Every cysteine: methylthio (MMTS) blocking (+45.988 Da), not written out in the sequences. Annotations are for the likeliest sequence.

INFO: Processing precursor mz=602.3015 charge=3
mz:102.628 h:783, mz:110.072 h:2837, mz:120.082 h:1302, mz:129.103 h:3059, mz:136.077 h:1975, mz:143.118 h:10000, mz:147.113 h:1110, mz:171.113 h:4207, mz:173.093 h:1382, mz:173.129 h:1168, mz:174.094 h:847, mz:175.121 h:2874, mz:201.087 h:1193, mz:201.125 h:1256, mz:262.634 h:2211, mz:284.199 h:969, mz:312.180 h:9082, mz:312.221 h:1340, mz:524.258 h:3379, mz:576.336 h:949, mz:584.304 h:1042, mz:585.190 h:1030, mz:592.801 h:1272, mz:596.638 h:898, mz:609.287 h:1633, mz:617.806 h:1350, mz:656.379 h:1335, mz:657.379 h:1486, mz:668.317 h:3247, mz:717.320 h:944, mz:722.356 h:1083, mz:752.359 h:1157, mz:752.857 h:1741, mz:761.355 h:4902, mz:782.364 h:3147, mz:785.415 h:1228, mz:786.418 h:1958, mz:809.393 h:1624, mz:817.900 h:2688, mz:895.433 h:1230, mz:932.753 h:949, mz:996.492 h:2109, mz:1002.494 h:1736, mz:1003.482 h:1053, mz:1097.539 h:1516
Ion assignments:
110.072,immonium H
143.118,a2
171.113,b2
173.093,AE-CO internal
173.129,LS-CO internal
175.121,y1
201.087,AE internal
201.125,LS internal
262.634,y4^2
284.199,b3
312.180,y2
524.258,y4
596.638,precursor-NH3^3
609.287,y11-NH3^2
617.806,y11^2
668.317,y6
752.359,y14-H2O^2
752.857,y14-NH3^2
761.355,y14^2
782.364,y7
809.393,y15-NH3^2
817.900,y15^2
895.433,y8
996.492,y9
1097.539,y10
Sequence: GLLSAEHTTLNGSPDHR (0.99)
PTMs: none
Formula: C75H121N25O27
Monoisotopic mass: 1803.8864 Da
Error: -2.0 ppm
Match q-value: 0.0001
Source protein: Cysteine desulfurase, mitochondrial (NFS1, P25374)
Protein positions: 373-389
Taxon: Saccharomyces cerevisiae
Order not shown by the fragments: G1-L2, S4-E6, G12-S13, P14-D15

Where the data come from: Organism(s): Saccharomyces cerevisiae. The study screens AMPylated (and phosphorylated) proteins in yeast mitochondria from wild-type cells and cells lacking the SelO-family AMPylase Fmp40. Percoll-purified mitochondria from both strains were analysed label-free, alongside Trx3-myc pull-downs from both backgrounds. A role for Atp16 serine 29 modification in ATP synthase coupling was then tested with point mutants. Sample details: material: mitochondria; method: Orbitrap Exploris 480, DDA positive mode. Protein digestion was performed with trypsin.